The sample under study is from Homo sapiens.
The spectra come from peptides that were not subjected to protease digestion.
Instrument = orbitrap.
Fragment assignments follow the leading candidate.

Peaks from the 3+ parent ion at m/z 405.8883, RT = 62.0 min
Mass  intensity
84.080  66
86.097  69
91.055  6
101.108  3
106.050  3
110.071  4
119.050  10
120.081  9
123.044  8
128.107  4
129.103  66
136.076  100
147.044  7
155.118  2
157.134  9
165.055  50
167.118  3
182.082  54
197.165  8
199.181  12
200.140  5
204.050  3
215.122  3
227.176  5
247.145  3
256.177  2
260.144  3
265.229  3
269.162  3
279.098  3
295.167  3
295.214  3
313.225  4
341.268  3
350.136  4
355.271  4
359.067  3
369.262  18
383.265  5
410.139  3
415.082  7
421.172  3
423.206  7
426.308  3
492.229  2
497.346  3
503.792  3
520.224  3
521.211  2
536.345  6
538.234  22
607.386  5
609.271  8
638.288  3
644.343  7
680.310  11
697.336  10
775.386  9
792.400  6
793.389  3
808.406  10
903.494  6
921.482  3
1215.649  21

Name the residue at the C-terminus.
The residue is tyrosine (Y).

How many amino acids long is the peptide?
Number of residues: 10.

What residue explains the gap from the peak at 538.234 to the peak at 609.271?
The residue mass of alanine (A) is 71.037, which matches the gap of 71.037.

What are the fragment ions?
182.08 -> y_1 +Y; 295.17 -> y_2 +L; 536.35 -> y_4 +KL; 607.39 -> y_5 +A; 260.14 -> b_2 +KM; 423.21 -> b_3 +Y; 538.23 -> b_4 +D; 609.27 -> b_5 +A; 680.31 -> b_6 +A; 808.41 -> b_7 +K; 921.48 -> b_8 +L; 520.22 -> b_4-H2O; 521.21 -> b_4-NH3; 101.11 -> a_1; 1215.65 -> precursor; 199.18 -> int(LL-CO); 200.14 -> int(AK); 227.18 -> int(LL); 279.10 -> int(YD); 313.23 -> int(AKL); 350.14 -> int(YDA); 355.27 -> int(KLL); 410.14 -> int(MYD); 421.17 -> int(YDAA); 426.31 -> int(AKLL); 84.08 -> Imm-K-NH3; 86.10 -> Imm-L/I; 136.08 -> Imm-Y

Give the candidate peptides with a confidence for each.
  KMYDAAKLLY 0.99

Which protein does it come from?
Clathrin heavy chain 1 (CLTC, Q00610), residues 1209 to 1218.

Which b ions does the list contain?
b2, b3, b4, b5, b6, b7 and b8.

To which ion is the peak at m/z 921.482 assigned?
m/z 921.482 is assigned as b_8, that is, the first 8 residues (KMYDAAKL), charge 1+.